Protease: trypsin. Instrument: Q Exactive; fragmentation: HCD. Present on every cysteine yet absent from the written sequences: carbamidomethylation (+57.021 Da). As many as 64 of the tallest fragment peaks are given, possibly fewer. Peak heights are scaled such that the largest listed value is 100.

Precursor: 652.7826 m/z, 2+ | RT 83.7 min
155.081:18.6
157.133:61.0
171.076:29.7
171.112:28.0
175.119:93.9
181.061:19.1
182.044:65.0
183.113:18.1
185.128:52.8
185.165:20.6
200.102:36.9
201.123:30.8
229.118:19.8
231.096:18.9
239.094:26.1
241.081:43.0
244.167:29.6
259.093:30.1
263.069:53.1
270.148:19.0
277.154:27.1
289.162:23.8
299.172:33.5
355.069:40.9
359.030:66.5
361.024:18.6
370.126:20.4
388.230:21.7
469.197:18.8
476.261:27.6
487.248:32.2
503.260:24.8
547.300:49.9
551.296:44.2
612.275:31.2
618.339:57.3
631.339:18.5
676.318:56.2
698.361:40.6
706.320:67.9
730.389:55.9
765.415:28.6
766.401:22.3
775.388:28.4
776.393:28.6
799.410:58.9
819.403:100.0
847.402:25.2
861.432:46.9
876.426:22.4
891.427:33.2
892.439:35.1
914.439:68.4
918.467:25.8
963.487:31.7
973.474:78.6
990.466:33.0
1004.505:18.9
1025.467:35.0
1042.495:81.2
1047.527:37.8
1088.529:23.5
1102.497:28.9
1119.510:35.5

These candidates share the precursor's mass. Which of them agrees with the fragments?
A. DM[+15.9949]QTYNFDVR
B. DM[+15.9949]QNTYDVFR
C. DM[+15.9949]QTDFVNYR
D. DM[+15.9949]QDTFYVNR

Best fit: D

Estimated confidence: 0.99
Peak assignments: 175.119 is y1; 263.069 is b2; 289.162 is y2; 388.230 is y3; 551.296 is y4; 698.361 is y5; 799.410 is y6; 914.439 is y7; 1025.467 is y8-NH3; 1042.495 is y8